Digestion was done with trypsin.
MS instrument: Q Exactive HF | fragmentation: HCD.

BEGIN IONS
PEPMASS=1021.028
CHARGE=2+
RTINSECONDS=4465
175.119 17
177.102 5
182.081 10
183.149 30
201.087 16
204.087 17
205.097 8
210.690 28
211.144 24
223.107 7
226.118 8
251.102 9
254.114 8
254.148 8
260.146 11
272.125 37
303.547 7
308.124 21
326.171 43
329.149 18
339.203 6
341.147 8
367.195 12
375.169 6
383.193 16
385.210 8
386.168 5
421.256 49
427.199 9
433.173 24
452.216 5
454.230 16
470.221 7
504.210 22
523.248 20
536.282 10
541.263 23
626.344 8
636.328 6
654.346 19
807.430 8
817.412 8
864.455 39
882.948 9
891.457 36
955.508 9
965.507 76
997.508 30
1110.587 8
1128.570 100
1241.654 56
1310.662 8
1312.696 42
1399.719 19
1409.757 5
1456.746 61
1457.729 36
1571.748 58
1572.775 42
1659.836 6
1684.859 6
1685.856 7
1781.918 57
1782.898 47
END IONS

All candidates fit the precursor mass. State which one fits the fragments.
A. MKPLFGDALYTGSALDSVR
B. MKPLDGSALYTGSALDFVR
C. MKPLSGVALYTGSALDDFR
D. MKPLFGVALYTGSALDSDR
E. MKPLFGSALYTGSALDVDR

B, sequence MKPLDGSALYTGSALDFVR.

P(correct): 0.99
Identified fragments: 175.119 = y1, 421.256 = y3, 536.282 = y4, 807.430 = y7, 864.455 = y8, 965.507 = y9, 1128.570 = y10, 1241.654 = y11, 1312.696 = y12, 1399.719 = y13, 1456.746 = y14, 1571.748 = y15, 1684.859 = y16, 1781.918 = y17, 891.457 = y17^2, 955.508 = y18^2, 260.146 = b2, 882.948 = y17-17^2, 183.149 = internal-PL-28, 211.144 = internal-PL, 326.171 = internal-PLD, 383.193 = internal-PLDG, 470.221 = internal-PLDGS, 541.263 = internal-PLDGSA, 1685.856 = y16+i